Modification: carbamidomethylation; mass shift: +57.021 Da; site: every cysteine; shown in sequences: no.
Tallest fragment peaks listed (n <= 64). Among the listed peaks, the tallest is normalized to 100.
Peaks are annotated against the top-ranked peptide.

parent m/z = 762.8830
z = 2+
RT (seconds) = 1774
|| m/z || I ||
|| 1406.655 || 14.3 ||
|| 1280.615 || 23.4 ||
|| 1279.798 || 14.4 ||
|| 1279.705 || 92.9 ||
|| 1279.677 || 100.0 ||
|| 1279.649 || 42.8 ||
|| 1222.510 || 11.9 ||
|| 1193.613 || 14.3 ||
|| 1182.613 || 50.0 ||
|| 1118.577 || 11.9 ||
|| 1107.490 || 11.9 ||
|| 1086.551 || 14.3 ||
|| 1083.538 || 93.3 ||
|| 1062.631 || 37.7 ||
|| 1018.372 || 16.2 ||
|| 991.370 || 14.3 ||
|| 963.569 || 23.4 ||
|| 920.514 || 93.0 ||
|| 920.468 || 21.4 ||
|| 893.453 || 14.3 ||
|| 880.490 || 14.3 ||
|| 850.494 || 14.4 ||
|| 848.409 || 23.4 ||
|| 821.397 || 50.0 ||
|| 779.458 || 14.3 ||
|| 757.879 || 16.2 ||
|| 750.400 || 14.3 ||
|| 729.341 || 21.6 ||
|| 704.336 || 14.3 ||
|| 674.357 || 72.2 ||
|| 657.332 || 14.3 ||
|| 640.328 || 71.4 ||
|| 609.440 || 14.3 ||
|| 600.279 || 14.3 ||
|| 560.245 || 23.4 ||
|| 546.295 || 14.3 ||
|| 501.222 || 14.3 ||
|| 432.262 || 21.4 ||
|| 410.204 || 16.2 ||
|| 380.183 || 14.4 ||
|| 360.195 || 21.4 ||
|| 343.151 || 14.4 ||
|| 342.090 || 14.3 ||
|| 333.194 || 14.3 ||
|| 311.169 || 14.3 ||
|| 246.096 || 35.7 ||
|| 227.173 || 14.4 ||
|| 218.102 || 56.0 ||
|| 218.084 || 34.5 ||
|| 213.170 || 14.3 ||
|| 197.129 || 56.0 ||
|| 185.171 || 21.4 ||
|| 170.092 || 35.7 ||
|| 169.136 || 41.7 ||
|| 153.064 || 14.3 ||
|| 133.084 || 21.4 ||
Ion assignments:
y3 +TGR: 333.194
y4 +V: 432.262
y5 +N: 546.295
y6 +Q: 674.357
y7 +F: 821.397
y8 +V: 920.514
y9 +Y: 1083.538
y10 +V: 1182.613
y11 +P: 1279.677
y11(2+): 640.328
b2 +NM: 246.096
b3 +P: 343.151
b6 +VYV: 704.336
y6-NH3: 657.332
a2: 218.102
PV-CO internal: 169.136
PV internal: 197.129
PVY internal: 360.195
YVF internal: 410.204
Best hit: NMPVYVFQNVTGR
Estimated probability: 0.99
Calculated monoisotopic mass: 1523.7555 Da
Mass error: -2.6 ppm
Share of listed intensity explained: 53%
Bond coverage: 9 of 12
Measured neutral mass: 1523.751 Da
Residues the ladder does not order: N1-M2, T11-R13

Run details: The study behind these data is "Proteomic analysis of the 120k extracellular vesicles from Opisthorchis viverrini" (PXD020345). Sample origin: Opisthorchis viverrini. The sample: material: 120k extracellular vesicles from adult worm excretory/secretory products; medium: RPMI 1640 with 1% glucose; extract: intravesicular cargo proteins (sonication release); fraction: gel slice 2. For digestion, trypsin was used. Spectra from TripleTOF 6600.